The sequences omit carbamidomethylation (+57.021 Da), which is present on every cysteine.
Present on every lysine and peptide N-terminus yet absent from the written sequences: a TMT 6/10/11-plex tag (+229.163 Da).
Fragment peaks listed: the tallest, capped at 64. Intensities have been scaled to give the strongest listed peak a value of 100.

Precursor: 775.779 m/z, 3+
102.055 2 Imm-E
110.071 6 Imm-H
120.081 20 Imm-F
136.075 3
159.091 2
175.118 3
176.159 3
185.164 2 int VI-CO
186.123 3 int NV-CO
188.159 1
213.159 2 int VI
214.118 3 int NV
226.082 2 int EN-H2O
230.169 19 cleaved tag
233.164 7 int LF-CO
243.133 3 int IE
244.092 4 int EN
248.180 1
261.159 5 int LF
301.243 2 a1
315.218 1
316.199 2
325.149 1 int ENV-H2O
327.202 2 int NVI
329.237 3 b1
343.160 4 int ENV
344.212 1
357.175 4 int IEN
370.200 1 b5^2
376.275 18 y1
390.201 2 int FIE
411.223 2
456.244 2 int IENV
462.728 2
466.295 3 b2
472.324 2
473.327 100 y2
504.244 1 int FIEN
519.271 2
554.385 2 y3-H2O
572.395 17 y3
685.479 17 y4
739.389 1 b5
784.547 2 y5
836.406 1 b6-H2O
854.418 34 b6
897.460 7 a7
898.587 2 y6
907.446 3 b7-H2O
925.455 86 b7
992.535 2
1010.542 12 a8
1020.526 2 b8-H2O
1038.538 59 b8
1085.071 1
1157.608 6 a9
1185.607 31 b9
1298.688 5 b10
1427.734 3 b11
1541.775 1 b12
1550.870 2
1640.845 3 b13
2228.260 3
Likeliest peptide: VHGSEDALFIENVIVPK (0.99)
PTMs: only the fixed ones; Chemical formula: C101[13C]8H175N23[15N]2O30; Monoisotopic mass: 2324.3146 Da; Share of listed intensity explained: 94%; Bond coverage: 14 of 16; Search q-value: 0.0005; From protein: N-acetyltransferase domain-containing protein (NEMVEDRAFT_v1g203328, A7RWT8); Taxon: Nematostella vectensis; Residues the ladder does not order: G3-E5

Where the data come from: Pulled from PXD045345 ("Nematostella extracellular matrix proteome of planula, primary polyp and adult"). Taxon: Nematostella vectensis. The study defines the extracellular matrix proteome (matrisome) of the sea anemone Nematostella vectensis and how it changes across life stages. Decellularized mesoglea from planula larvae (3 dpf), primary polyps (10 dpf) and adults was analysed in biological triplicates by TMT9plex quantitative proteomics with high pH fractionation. Sample conditions: material: decellularized mesoglea (extracellular matrix). The proteins had been digested by trypsin. Data acquired on Q Exactive.